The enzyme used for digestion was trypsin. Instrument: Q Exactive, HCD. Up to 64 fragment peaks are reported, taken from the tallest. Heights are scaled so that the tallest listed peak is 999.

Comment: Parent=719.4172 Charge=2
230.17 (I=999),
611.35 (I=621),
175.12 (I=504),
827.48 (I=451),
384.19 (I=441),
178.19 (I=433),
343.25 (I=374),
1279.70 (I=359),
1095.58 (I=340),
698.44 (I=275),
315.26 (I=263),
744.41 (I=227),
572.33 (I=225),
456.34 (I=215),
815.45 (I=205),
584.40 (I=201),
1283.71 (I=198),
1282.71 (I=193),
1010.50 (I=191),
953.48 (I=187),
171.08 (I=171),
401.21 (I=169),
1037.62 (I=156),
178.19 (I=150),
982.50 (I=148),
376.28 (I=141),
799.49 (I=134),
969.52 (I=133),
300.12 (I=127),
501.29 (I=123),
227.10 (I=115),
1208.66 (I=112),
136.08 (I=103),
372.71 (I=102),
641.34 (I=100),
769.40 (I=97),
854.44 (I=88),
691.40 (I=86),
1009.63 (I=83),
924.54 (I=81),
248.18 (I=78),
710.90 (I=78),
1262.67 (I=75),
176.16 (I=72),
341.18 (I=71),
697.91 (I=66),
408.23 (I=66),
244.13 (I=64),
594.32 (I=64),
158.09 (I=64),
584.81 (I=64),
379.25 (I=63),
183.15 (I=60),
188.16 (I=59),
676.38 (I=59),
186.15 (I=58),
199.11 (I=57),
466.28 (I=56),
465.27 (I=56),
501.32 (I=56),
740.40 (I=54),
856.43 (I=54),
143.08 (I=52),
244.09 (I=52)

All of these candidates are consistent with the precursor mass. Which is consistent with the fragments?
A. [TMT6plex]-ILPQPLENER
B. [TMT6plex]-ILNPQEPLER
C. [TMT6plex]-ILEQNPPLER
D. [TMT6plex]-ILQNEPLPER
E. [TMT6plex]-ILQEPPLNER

Candidate D: [TMT6plex]-ILQNEPLPER. Counting the matched b and y ions gives 5 for A, 6 for B, 8 for C, 14 for D and 7 for E.

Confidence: confident
Assignments:
175.12 → y1+
401.21 → y3+
611.35 → y5+
740.40 → y6+
854.44 → y7+
982.50 → y8+
1095.58 → y9+
343.25 → b1+
456.34 → b2+
584.40 → b3+
698.44 → b4+
827.48 → b5+
924.54 → b6+
1037.62 → b7+
158.09 → y1-NH3+
384.19 → y3-NH3+
594.32 → y5-NH3+
315.26 → a1+
799.49 → a5+
1009.63 → a7+
710.90 → parent-NH3++
199.11 → int EP-CO
227.10 → int EP
244.09 → int NE
230.17 → intact tag